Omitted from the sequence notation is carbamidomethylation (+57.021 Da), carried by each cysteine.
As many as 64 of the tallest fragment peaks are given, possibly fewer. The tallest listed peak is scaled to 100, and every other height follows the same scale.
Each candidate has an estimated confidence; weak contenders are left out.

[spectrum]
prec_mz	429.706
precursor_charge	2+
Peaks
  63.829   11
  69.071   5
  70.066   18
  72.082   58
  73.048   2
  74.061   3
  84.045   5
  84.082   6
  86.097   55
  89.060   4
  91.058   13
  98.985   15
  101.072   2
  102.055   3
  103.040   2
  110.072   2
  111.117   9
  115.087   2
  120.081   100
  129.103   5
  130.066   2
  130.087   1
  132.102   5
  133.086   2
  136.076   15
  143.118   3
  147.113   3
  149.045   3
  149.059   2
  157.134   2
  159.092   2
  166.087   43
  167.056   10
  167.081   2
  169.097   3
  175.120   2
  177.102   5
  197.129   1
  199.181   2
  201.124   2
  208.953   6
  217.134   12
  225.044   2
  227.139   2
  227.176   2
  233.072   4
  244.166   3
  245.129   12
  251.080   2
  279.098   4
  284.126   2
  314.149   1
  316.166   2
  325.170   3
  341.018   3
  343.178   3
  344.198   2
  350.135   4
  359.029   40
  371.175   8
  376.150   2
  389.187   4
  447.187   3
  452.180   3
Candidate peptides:
* YDAPFVF | 0.35
Matched peaks: Imm-P (70.066), Imm-V (72.082), Imm-F (120.081), Imm-Y (136.076), y1+ (166.087), internal AP (169.097), internal PF-CO (217.134), internal PF (245.129), b2+ (279.098), internal DAP (284.126), internal APF (316.166), internal PFV (344.198), b3+ (350.135), b4+ (447.187)

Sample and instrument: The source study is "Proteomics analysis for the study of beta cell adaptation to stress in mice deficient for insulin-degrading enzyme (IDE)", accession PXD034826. The sample under study is from Mus musculus. Sample details: strain: NOD; material: pancreatic islets. Digestion: trypsin. The data come from timsTOF. Fragments with a clear isotope pattern were recalculated as singly charged ions.